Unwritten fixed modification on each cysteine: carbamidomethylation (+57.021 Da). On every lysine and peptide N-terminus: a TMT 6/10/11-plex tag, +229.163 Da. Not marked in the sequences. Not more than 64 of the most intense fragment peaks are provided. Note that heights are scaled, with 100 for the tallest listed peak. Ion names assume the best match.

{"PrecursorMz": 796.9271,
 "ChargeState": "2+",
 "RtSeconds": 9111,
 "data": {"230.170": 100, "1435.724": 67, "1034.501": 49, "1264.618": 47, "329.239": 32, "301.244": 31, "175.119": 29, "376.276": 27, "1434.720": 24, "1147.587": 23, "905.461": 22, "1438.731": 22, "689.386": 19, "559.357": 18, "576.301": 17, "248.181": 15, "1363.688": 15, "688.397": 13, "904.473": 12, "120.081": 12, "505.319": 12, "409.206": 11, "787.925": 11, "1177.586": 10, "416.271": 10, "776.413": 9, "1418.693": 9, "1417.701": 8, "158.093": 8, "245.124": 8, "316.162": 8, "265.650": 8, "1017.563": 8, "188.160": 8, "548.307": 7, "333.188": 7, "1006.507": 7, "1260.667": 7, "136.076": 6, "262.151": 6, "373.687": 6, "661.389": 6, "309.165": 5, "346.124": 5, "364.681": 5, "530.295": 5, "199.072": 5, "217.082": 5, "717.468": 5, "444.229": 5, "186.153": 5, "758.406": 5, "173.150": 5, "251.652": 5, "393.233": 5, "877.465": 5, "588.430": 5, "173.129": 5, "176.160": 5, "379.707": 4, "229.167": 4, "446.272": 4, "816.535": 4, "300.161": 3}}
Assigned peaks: y1 +R 175.12; y2 +S 262.15; y3 +A 333.19; y4 +I 446.27; y5 +L 559.36; y6 +E 688.40; y8 +SE 904.47; y9 +L 1017.56; y10 +C 1177.59; y11 +S 1264.62; b1 +V 329.24; b2 +S 416.27; b3 +C 576.30; b4 +L 689.39; b5 +S 776.41; b6 +E 905.46; b7 +E 1034.50; b8 +L 1147.59; b9 +I 1260.67; y1-NH3 158.09; y2-NH3 245.12; y3-NH3 316.16; y8-NH3++ 444.23; b5-H2O 758.41; a1 301.24; a3 548.31; a4 661.39; a6 877.47; a7 1006.51; parent-H2O++ 787.93; int SE-H2O 199.07; int SE 217.08; int SEE 346.12; whole tag 230.17
Match: VSCLSEELIASR (confidence 0.99)
Precursor error: -2.9 ppm
Cleavages seen: 11 of 11
Source protein: Protein-associating with the carboxyl-terminal domain of ezrin (SCYL3, Q8IZE3)
Protein positions: 278-289
Species: Homo sapiens
Neutral mass: 1591.840 Da

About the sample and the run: Derived from Homo sapiens. Recorded for this sample: material: lung tissue; clinical group: never-smoker lung adenocarcinoma without EGFR or ALK alteration; extract: tryptic peptides, high-pH reversed-phase fraction, global proteome; fraction: 15. Protease for the digest: trypsin. Instrument used: Q Exactive. Fragmentation used: HCD.